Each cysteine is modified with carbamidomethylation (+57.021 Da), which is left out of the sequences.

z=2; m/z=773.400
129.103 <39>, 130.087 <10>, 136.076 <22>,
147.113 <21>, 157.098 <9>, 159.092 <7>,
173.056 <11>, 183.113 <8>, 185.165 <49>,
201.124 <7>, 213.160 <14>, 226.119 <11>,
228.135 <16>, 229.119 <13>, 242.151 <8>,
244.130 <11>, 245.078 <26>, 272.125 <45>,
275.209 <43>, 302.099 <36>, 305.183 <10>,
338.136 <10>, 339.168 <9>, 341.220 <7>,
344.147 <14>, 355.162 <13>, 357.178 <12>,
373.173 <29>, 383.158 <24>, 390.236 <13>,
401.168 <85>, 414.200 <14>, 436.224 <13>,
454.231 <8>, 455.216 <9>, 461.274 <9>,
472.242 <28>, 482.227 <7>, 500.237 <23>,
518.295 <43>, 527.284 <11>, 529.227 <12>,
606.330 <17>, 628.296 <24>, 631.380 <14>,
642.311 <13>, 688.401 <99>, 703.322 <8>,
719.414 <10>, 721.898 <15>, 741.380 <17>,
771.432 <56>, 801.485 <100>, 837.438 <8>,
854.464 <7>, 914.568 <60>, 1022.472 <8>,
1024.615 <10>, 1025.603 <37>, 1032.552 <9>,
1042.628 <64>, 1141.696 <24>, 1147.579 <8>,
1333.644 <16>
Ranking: {"VIGEDGQQLGIMSAK": "90%"}
Chemical formula: C65H112N18O23S; Monoisotopic mass: 1544.7868 Da; Explained intensity: 16%; Bonds covered: 8 of 14; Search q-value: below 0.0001; Order not shown by the fragments: V1-I2, G3-E4, G6-Q8, G10-I11, S13-A14
Peak assignments: y1-18 = 129.103 | y1-17 = 130.087 | y1 = 147.113 | a2 = 185.165 | y2-17 = 201.124 | b2 = 213.160 | y3 = 305.183 | y4 = 436.224 | y6 = 606.330 | y7 = 719.414 | y10 = 1032.552 | y11 = 1147.579 | y13 = 1333.644

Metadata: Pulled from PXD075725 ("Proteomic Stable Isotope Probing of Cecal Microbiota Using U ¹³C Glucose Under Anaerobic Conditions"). Experimental condition: organism: mouse cecal microbiota; treatment: 100% U-13C glucose labelling; medium: deoxygenated M9 medium with 0.3 g/L sodium thioglycolate; setting: anaerobic incubation. Proteins were digested with trypsin. Peptides were fragmented with HCD and the spectra were recorded on Orbitrap Fusion Lumos.